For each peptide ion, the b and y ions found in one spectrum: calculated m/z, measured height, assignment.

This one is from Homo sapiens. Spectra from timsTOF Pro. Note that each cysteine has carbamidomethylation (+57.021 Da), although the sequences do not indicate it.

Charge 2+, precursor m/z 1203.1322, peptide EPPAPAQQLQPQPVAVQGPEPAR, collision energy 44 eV
> moz: 343.209; int: 261; assignment: y3
> moz: 569.304; int: 289; assignment: y5
> moz: 626.326; int: 237; assignment: y6
> moz: 754.384; int: 294; assignment: y7
> moz: 853.453; int: 493; assignment: y8
> moz: 924.490; int: 237; assignment: y9
> moz: 932.484; int: 355; assignment: b9
> moz: 1060.542; int: 194; assignment: b10
> moz: 1120.611; int: 204; assignment: y11
> moz: 1345.722; int: 1000; assignment: y13
> moz: 1473.781; int: 213; assignment: y14

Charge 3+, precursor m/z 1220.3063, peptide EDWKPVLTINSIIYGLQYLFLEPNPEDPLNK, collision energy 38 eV
> moz: 471.293; int: 695; assignment: y4
> moz: 559.251; int: 542; assignment: b4
> moz: 586.320; int: 175; assignment: y5
> moz: 633.322; int: 498; assignment: y11^2+
> moz: 706.856; int: 395; assignment: y12^2+
> moz: 755.372; int: 251; assignment: b6
> moz: 812.415; int: 318; assignment: y7
> moz: 836.951; int: 399; assignment: b14^2+
> moz: 865.462; int: 399; assignment: b15^2+
> moz: 868.456; int: 220; assignment: b7
> moz: 908.959; int: 332; assignment: y15^2+
> moz: 922.004; int: 413; assignment: b16^2+
> moz: 926.458; int: 215; assignment: y8
> moz: 994.012; int: 287; assignment: y17^2+
> moz: 1023.511; int: 386; assignment: y9
> moz: 1067.565; int: 359; assignment: b18^2+
> moz: 1124.107; int: 233; assignment: b19^2+
> moz: 1152.553; int: 516; assignment: y10
> moz: 1197.641; int: 287; assignment: b20^2+
> moz: 1254.183; int: 108; assignment: b21^2+
> moz: 1265.637; int: 215; assignment: y11
> moz: 1318.704; int: 1000; assignment: b22^2+
> moz: 1396.231; int: 327; assignment: y24^2+

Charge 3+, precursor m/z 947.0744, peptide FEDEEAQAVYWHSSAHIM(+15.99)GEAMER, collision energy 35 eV
> moz: 277.118; int: 1000; assignment: b2
> moz: 392.145; int: 579; assignment: b3
> moz: 667.795; int: 462; assignment: y12^2+
> moz: 721.268; int: 386; assignment: b6
> moz: 849.326; int: 634; assignment: b7
> moz: 910.896; int: 634; assignment: y15^2+
> moz: 952.423; int: 579; assignment: y8
> moz: 995.949; int: 807; assignment: y17^2+
> moz: 1059.978; int: 497; assignment: y18^2+

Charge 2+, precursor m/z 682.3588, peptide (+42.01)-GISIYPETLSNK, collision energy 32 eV
> moz: 300.155; int: 1000; assignment: b3
> moz: 413.239; int: 445; assignment: b4
> moz: 576.303; int: 684; assignment: b5
> moz: 673.356; int: 378; assignment: b6
> moz: 691.362; int: 440; assignment: y6
> moz: 802.398; int: 354; assignment: b7
> moz: 951.478; int: 383; assignment: y8
> moz: 1151.594; int: 258; assignment: y10

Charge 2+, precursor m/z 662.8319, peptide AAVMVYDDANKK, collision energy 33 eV
> moz: 242.150; int: 475; assignment: b3
> moz: 373.190; int: 648; assignment: b4
> moz: 460.288; int: 305; assignment: y4
> moz: 472.259; int: 313; assignment: b5
> moz: 575.315; int: 390; assignment: y5
> moz: 690.342; int: 415; assignment: y6
> moz: 853.405; int: 1000; assignment: y7
> moz: 865.376; int: 335; assignment: b8
> moz: 952.473; int: 343; assignment: y8
> moz: 1083.514; int: 504; assignment: y9

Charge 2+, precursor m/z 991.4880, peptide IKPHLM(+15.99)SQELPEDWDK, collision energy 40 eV
> moz: 448.219; int: 1000; assignment: y3
> moz: 476.298; int: 505; assignment: b4
> moz: 902.425; int: 299; assignment: y7
> moz: 1246.559; int: 332; assignment: y10
> moz: 1506.678; int: 210; assignment: y12

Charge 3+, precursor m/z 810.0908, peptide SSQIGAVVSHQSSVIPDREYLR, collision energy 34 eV
> moz: 303.130; int: 1000; assignment: b3
> moz: 416.214; int: 521; assignment: b4
> moz: 451.266; int: 577; assignment: y3
> moz: 531.291; int: 620; assignment: y8^2+
> moz: 544.273; int: 485; assignment: b6
> moz: 643.341; int: 380; assignment: b7
> moz: 684.349; int: 448; assignment: b14^2+
> moz: 731.886; int: 828; assignment: y12^2+
> moz: 843.932; int: 620; assignment: y14^2+
> moz: 893.466; int: 754; assignment: y15^2+
> moz: 943.000; int: 509; assignment: y16^2+
> moz: 948.490; int: 350; assignment: y7
> moz: 978.518; int: 521; assignment: y17^2+
> moz: 1007.029; int: 454; assignment: y18^2+
> moz: 1063.571; int: 141; assignment: y19^2+

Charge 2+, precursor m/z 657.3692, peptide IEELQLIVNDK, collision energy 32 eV
> moz: 243.134; int: 350; assignment: b2
> moz: 262.140; int: 220; assignment: y2
> moz: 372.177; int: 793; assignment: b3
> moz: 376.183; int: 445; assignment: y3
> moz: 475.251; int: 501; assignment: y4
> moz: 485.261; int: 123; assignment: b4
> moz: 588.335; int: 1000; assignment: y5
> moz: 613.319; int: 343; assignment: b5
> moz: 701.419; int: 338; assignment: y6
> moz: 726.403; int: 304; assignment: b6
> moz: 829.478; int: 266; assignment: y7
> moz: 839.487; int: 133; assignment: b7
> moz: 938.556; int: 292; assignment: b8
> moz: 942.562; int: 294; assignment: y8
> moz: 1071.604; int: 307; assignment: y9
> moz: 1200.647; int: 189; assignment: y10

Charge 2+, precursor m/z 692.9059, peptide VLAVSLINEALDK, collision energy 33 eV
> moz: 284.197; int: 779; assignment: b3
> moz: 375.224; int: 269; assignment: y3
> moz: 383.265; int: 731; assignment: b4
> moz: 446.261; int: 490; assignment: y4
> moz: 470.297; int: 1000; assignment: b5
> moz: 575.304; int: 914; assignment: y5
> moz: 583.381; int: 433; assignment: b6
> moz: 689.346; int: 654; assignment: y6
> moz: 802.430; int: 471; assignment: y7
> moz: 915.515; int: 644; assignment: y8
> moz: 1002.547; int: 87; assignment: y9
> moz: 1101.615; int: 394; assignment: y10
> moz: 1172.652; int: 375; assignment: y11
> moz: 1238.699; int: 452; assignment: b12

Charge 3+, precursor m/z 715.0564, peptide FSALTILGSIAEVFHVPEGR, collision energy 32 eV
> moz: 458.236; int: 427; assignment: y4
> moz: 557.304; int: 355; assignment: y5
> moz: 633.361; int: 551; assignment: b6
> moz: 694.363; int: 971; assignment: y6
> moz: 699.362; int: 739; assignment: y13^2+
> moz: 755.904; int: 72; assignment: y14^2+
> moz: 812.446; int: 1000; assignment: y15^2+
> moz: 862.970; int: 717; assignment: y16^2+
> moz: 890.498; int: 464; assignment: b9
> moz: 955.031; int: 609; assignment: y18^2+

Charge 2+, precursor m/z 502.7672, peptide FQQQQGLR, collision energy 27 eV
> moz: 276.134; int: 655; assignment: b2
> moz: 288.203; int: 521; assignment: y2
> moz: 345.224; int: 462; assignment: y3
> moz: 404.193; int: 614; assignment: b3
> moz: 473.283; int: 813; assignment: y4
> moz: 601.342; int: 1000; assignment: y5
> moz: 729.400; int: 479; assignment: y6
> moz: 857.459; int: 544; assignment: y7

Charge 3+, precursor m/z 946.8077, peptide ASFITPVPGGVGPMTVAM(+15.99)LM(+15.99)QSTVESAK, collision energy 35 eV
> moz: 419.229; int: 1000; assignment: b4
> moz: 434.225; int: 479; assignment: y4
> moz: 520.277; int: 684; assignment: b5
> moz: 533.293; int: 602; assignment: y5
> moz: 664.315; int: 510; assignment: y12^2+
> moz: 716.398; int: 449; assignment: b7
> moz: 721.373; int: 796; assignment: y7
> moz: 813.451; int: 561; assignment: b8
> moz: 906.931; int: 541; assignment: y17^2+
> moz: 996.467; int: 602; assignment: y9
> moz: 1026.562; int: 479; assignment: b11
> moz: 1062.013; int: 306; assignment: y21^2+
> moz: 1210.597; int: 949; assignment: y24^2+